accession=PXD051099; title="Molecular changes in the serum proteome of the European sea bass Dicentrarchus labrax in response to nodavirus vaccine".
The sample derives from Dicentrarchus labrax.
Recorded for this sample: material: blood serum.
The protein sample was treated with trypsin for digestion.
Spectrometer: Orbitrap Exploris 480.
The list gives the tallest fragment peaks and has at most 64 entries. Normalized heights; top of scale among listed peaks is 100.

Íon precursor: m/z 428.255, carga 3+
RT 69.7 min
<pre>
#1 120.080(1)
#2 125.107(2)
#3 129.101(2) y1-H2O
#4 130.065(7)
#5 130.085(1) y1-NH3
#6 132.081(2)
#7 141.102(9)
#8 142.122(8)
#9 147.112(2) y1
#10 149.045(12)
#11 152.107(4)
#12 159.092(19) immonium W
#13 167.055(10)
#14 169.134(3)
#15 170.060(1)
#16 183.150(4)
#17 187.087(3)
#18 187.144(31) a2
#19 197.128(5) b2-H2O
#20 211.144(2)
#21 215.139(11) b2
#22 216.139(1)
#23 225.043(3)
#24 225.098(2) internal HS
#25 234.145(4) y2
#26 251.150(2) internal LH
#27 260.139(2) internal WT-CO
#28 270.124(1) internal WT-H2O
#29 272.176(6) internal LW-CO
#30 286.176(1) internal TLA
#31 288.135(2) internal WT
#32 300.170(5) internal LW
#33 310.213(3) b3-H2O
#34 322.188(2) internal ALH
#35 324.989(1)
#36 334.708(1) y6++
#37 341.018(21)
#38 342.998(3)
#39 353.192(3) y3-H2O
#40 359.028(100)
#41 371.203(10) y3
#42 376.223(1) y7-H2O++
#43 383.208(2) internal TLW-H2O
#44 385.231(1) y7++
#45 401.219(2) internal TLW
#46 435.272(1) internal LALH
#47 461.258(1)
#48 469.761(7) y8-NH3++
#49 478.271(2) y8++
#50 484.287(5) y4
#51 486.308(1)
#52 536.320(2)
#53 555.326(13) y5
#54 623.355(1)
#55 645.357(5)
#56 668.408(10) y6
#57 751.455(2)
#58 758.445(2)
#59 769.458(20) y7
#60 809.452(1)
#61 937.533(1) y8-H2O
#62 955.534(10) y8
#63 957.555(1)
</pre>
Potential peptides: {"LTLWTLALHSK": 0.99}
PTMs: none
Calculated monoisotopic mass: 1281.7445 Da
Protein: Apolipoprotein Ba (apoba, A0A8C4DSJ0)
Position in protein: 1738-1748
Taxon: Dicentrarchus labrax